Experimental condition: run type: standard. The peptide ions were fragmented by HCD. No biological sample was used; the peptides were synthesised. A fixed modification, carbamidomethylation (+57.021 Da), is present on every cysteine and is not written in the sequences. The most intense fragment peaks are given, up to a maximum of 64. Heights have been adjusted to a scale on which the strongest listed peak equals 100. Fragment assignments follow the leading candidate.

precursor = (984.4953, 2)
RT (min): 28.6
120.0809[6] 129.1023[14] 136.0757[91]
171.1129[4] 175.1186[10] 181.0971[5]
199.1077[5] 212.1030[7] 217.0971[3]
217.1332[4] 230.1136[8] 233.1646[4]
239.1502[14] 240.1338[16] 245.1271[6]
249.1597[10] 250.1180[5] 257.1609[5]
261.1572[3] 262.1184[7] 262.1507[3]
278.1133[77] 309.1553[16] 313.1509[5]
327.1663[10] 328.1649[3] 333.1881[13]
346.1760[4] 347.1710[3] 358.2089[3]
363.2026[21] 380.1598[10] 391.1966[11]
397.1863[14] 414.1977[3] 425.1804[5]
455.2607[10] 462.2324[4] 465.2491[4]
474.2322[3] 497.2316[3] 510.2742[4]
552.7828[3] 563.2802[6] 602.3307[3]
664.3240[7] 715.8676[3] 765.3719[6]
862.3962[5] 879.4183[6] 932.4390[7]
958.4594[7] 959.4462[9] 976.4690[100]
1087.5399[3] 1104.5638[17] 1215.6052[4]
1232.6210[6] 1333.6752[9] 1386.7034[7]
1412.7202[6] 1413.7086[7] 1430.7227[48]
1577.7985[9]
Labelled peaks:
mz,ion
120.0809,F immonium
136.0757,Y immonium
171.1129,PT-CO internal
175.1186,y1
181.0971,PT-H2O internal
199.1077,PT internal
212.1030,PN internal
230.1136,TQ internal
233.1646,IF-CO internal
245.1271,y2-NH3
250.1180,a3
257.1609,QK internal
261.1572,IF internal
262.1507,y2
278.1133,b3
309.1553,PTQ-H2O internal
313.1509,PNT internal
327.1663,PTQ internal
328.1649,FPT-H2O internal
333.1881,y3
346.1760,FPT internal
358.2089,TQK internal
363.2026,a4
391.1966,b4
414.1977,PNTT internal
455.2607,PTQK internal
462.2324,y4
474.2322,FPTQ internal
552.7828,y10 2+
563.2802,y5
664.3240,y6
715.8676,y13 2+
765.3719,y7
862.3962,y8-NH3
879.4183,y8
958.4594,y9-H2O
959.4462,y9-NH3
976.4690,y9
1087.5399,y10-NH3
1104.5638,y10
1215.6052,y11-NH3
1232.6210,y11
1333.6752,y12
1412.7202,y13-H2O
1413.7086,y13-NH3
1430.7227,y13
1577.7985,y14
Peptide call: GGYIFPTQKPNTTTEASR
Reliability: high, 99%
Calculated mass: 1966.9749 Da | Precursor neutral mass: 1966.976 Da | Stretches of unproven order: G1-Y3